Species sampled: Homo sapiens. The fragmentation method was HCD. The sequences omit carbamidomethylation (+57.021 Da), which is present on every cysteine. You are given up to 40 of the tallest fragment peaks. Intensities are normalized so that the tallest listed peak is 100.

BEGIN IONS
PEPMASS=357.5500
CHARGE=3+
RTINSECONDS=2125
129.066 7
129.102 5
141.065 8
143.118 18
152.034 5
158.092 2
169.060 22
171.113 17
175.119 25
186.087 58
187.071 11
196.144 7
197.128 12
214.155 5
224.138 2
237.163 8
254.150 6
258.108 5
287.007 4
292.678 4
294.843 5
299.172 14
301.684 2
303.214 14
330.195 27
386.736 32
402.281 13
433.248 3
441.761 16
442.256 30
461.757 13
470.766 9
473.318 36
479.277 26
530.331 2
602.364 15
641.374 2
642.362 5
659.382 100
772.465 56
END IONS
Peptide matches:
- LGQLGEAVKR - 90%
Chemical formula: C46H83N15O14
Precursor error: +3.5 ppm
Protein: Soluble scavenger receptor cysteine-rich domain-containing protein SSC5D (SSC5D, A1L4H1)
Location: 1535-1544
Species: Homo sapiens
Neutral mass: 1069.628 Da
Peak labels:
- y1, 175.119
- y2, 303.214
- y3, 402.281
- y4, 473.318
- y4(2+), 237.163
- y5, 602.364
- y5(2+), 301.684
- y6, 659.382
- y6(2+), 330.195
- y7, 772.465
- y7(2+), 386.736
- y9(2+), 479.277
- b2, 171.113
- b3, 299.172
- y1-NH3, 158.092
- y5-H2O(2+), 292.678
- y6-H2O, 641.374
- y8-H2O(2+), 441.761
- y8-NH3(2+), 442.256
- y9-NH3(2+), 470.766
- a2, 143.118
- internal-GE-H2O, 169.060
- internal-GQ, 186.087
- internal-GE, 187.071
- internal-GEA, 258.108